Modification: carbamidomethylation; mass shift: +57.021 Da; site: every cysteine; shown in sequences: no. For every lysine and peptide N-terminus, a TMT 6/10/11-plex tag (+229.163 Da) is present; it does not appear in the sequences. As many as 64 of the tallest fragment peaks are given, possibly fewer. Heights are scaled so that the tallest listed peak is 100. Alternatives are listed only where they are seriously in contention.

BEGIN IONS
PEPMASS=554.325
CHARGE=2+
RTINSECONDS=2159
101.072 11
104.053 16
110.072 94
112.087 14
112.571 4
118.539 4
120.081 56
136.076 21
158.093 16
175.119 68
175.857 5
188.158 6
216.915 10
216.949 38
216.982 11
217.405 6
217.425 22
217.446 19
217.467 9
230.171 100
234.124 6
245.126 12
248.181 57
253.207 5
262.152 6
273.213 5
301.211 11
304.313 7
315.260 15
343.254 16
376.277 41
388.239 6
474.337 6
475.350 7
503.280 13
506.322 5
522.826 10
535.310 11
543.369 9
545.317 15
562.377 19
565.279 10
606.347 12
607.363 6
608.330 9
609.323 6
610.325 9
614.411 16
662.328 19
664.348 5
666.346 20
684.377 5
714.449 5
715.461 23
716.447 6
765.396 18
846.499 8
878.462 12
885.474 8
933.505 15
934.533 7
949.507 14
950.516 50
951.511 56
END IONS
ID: LSLATMSR
Reliability: firm
Modifications: only the fixed ones | Chemical formula: C44[13C]4H87N12[15N]O14S | Share of listed intensity explained: 31% | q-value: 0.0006 | Neutral mass: 1106.635 Da | Order not fixed by the main ion series: S2-L3
Explained peaks:
mz,ion
175.12,y1
262.15,y2
565.28,y5
765.40,y7
343.25,b1
543.37,b3
614.41,b4
715.46,b5
846.50,b6
158.09,y1-NH3
245.13,y2-NH3
315.26,a1
545.32,p-H2O++
104.05,Imm-M
112.09,Imm-R-NH3
230.17,cleaved tag

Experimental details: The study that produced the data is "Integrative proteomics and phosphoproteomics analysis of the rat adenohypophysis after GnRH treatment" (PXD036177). Origin (species): Rattus norvegicus. Recorded for this sample: material: adenohypophysis; multiplexed conditions: negative control and GnRH (gonadorelin) treated. For digestion, trypsin was used. Instrument and fragmentation method: Q Exactive HF, HCD.